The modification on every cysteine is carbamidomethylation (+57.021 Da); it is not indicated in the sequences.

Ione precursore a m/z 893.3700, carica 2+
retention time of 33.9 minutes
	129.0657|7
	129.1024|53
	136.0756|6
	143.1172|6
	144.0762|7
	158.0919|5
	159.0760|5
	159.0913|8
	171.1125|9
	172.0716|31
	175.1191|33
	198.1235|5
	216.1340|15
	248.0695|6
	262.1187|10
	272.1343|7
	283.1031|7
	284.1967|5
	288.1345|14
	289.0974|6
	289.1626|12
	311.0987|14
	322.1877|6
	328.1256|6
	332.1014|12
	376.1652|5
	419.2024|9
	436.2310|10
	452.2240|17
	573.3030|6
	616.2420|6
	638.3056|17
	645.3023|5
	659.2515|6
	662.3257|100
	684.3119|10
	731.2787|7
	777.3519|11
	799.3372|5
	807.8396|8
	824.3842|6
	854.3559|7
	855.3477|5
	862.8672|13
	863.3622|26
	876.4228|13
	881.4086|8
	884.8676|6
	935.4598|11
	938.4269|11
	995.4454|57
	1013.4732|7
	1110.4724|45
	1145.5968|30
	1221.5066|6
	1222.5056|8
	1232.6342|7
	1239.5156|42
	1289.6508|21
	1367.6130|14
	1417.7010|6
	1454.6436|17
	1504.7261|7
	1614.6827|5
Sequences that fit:
1. (carb)-QCSKEDGGGWWYNR	99%
Molecular formula: C76H104N24O25S; Calculated monoisotopic mass: 1784.7325 Da; Precursor error: -4.0 ppm; Backbone bonds with an ion: 13 of 13; Protein: Fibrinogen beta chain (FGB, P02675); Species: Homo sapiens; Neutral mass: 1784.725 Da; Order taken from the database: none
What each peak is:
	129.0657|7 "n/a"
	129.1024|53 "n/a"
	136.0756|6 "Imm-Y"
	143.1172|6 "n/a"
	144.0762|7 "a_1"
	158.0919|5 "y_1-NH3"
	159.0760|5 "n/a"
	159.0913|8 "Imm-W"
	171.1125|9 "n/a"
	172.0716|31 "b_1"
	175.1191|33 "y_1"
	198.1235|5 "SK-H2O internal"
	216.1340|15 "SK internal"
	248.0695|6 "CS internal"
	262.1187|10 "n/a"
	272.1343|7 "y_2-NH3"
	283.1031|7 "n/a"
	284.1967|5 "n/a"
	288.1345|14 "n/a"
	289.0974|6 "n/a"
	289.1626|12 "y_2"
	311.0987|14 "n/a"
	322.1877|6 "n/a"
	328.1256|6 "n/a"
	332.1014|12 "b_2"
	376.1652|5 "CSK internal"
	419.2024|9 "n/a"
	436.2310|10 "n/a"
	452.2240|17 "y_3"
	573.3030|6 "n/a"
	616.2420|6 "n/a"
	638.3056|17 "y_4"
	645.3023|5 "n/a"
	659.2515|6 "b_5-NH3"
	662.3257|100 "n/a"
	684.3119|10 "y_11++"
	731.2787|7 "n/a"
	777.3519|11 "n/a"
	799.3372|5 "y_13-NH3++"
	807.8396|8 "y_13++"
	824.3842|6 "y_5"
	854.3559|7 "n/a"
	855.3477|5 "n/a"
	862.8672|13 "n/a"
	863.3622|26 "n/a"
	876.4228|13 "n/a"
	881.4086|8 "y_6"
	884.8676|6 "precursor-NH3++"
	935.4598|11 "n/a"
	938.4269|11 "y_7"
	995.4454|57 "y_8"
	1013.4732|7 "n/a"
	1110.4724|45 "y_9"
	1145.5968|30 "n/a"
	1221.5066|6 "y_10-H2O"
	1222.5056|8 "y_10-NH3"
	1232.6342|7 "n/a"
	1239.5156|42 "y_10"
	1289.6508|21 "n/a"
	1367.6130|14 "y_11"
	1417.7010|6 "n/a"
	1454.6436|17 "y_12"
	1504.7261|7 "n/a"
	1614.6827|5 "y_13"

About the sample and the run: Sample origin: Homo sapiens. Recorded for this sample: material: lung tissue; clinical group: lung squamous cell carcinoma tumor; method: label-free LC-MS/MS, Q Exactive, basic reversed-phase fractionation; fraction: bRPLC fraction 01. Digestion protease: trypsin. Frag. method: HCD.